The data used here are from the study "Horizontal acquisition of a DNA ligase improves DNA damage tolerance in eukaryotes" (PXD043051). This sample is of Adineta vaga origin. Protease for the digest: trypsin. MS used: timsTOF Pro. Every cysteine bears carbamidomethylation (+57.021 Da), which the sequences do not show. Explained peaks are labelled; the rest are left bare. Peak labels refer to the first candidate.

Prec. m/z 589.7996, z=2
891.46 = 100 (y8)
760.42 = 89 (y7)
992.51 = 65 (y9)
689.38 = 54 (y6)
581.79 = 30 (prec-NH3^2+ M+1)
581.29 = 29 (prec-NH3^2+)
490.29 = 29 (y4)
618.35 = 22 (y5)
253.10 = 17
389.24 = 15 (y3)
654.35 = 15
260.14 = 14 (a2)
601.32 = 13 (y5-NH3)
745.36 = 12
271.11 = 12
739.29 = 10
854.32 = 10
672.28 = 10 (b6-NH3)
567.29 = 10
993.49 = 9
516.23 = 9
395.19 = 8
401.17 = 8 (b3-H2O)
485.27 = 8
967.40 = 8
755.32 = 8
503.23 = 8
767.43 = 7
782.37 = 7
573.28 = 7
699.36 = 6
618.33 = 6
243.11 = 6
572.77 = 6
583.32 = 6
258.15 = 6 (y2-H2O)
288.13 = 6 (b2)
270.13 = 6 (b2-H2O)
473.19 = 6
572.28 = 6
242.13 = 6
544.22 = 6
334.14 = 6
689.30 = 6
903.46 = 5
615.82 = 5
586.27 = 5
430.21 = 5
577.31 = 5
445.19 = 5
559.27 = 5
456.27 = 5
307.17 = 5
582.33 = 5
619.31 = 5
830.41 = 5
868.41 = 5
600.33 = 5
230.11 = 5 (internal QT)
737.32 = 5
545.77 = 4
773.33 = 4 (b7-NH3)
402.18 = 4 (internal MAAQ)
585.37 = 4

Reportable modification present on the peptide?
No.

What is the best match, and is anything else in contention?
1) WTMAAQTLEK: 99%

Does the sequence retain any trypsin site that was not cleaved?
No, none.

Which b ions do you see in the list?
b2.

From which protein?
Uncharacterized protein (EDS130_LOCUS12089, A0A814QC01, Adineta ricciae), residues 115 to 124; number of other genes with the same peptide: 1.

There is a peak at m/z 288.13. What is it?
The annotation at m/z 288.13 is b2, which stands for the first 2 residues (WT), charge 1+.